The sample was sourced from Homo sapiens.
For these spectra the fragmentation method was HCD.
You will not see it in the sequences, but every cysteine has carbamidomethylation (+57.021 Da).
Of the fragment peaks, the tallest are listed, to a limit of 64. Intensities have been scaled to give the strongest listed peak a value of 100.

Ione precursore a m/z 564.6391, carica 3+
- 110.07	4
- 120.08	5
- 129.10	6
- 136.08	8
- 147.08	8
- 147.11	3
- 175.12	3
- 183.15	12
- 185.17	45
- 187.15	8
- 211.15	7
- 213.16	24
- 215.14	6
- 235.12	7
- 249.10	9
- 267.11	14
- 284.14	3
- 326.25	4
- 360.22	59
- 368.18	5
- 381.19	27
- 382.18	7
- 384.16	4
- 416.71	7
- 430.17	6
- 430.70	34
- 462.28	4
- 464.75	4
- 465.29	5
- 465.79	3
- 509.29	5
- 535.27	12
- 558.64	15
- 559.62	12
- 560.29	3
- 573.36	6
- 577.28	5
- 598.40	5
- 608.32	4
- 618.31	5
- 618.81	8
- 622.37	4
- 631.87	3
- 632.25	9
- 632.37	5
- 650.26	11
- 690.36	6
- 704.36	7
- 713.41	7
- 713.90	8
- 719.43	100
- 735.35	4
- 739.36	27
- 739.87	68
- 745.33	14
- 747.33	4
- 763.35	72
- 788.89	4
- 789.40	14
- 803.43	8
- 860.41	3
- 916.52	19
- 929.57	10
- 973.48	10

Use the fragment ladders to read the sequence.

Precursor m/z 564.6391 at 3+ works out to 1690.895 Da neutral mass.

Start at 19.018 (water plus a proton) and follow the y series from the C-terminus:
y1 147.08: +128.06 = Q
y2 284.14: +137.06 = H
y3 381.19: +97.05 = P
y4 509.29: +128.10 = K
y5 622.37: +113.08 = L/I
y6 719.43: +97.06 = P
y8 929.57: +210.14 = possibly L/I + P
MH+ - last y ion: 762.33 = a gap of unknown composition

In the b series, reading runs from the N-terminus and begins at a proton (1.007):
b2 267.11: +266.10 = possibly E + H
b3 430.17: +163.06 = Y
b5 650.26: +220.09 = possibly G + Y
b6 763.35: +113.09 = L/I
b7 860.41: +97.06 = P
b8 973.48: +113.07 = L/I

Reading, N- to C-terminus: [266.10 Da]Y[220.09 Da]LPLPLKPHQ (unresolved stretches are given as masses). I and L are not distinguished.

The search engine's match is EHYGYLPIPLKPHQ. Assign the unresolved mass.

The gap of 266.10 is EH, calculated 266.102.
The gap of 220.09 is GY, calculated 220.085.
The peptide's calculated mass is 1690.883 Da.

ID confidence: 99%
Interpreted peaks: 110.07 H immonium, 136.08 Y immonium, 147.08 y1, 183.15 int LP-CO, 211.15 int LP, 235.12 int PH, 249.10 b2-H2O, 267.11 b2, 284.14 y2, 360.22 y6²⁺, 381.19 y3, 382.18 b6²⁺, 384.16 int YGY, 430.17 b3, 430.70 b7²⁺, 465.29 y8²⁺, 509.29 y4, 558.64 p-H2O³⁺, 573.36 int PLKPH, 622.37 y5, 631.87 y11²⁺, 632.25 b5-H2O, 632.37 y11²⁺ M+1, 650.26 b5, 713.41 y12²⁺, 713.90 y12²⁺ M+1, 719.43 y6, 735.35 a6, 745.33 b6-H2O, 763.35 b6, 860.41 b7, 929.57 y8, 973.48 b8